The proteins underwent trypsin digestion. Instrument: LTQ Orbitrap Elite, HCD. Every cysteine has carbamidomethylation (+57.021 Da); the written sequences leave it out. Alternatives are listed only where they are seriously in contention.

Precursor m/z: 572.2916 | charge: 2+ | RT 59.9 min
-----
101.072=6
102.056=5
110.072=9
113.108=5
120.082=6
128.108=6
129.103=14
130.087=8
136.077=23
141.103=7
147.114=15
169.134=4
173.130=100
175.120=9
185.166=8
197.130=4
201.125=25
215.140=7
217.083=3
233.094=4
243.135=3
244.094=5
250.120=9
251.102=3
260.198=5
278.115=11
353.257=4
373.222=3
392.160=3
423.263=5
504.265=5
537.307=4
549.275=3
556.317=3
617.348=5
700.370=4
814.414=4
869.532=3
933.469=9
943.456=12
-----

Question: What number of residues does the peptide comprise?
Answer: The peptide has 9 residues.

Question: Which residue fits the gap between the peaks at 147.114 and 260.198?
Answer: Gap of 113.084 observed, consistent with residue mass 113.084 for leucine or isoleucine (L/I).

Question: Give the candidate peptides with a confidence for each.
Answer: SIENYNYLK
Estimated confidence: near certain
Close rivals: -

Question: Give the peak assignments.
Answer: 147.11 [y1], 260.20 [y2], 423.26 [y3], 537.31 [y4], 700.37 [y5], 814.41 [y6], 943.46 [y7], 201.13 [b2], 129.10 [y1-H2O], 130.09 [y1-NH3], 173.13 [a2], 215.14 [internal-IE-CO], 243.14 [internal-IE], 244.09 [internal-EN], 250.12 [internal-NY-CO], 278.12 [internal-NY], 392.16 [internal-NYN], 102.06 [E immonium], 136.08 [Y immonium]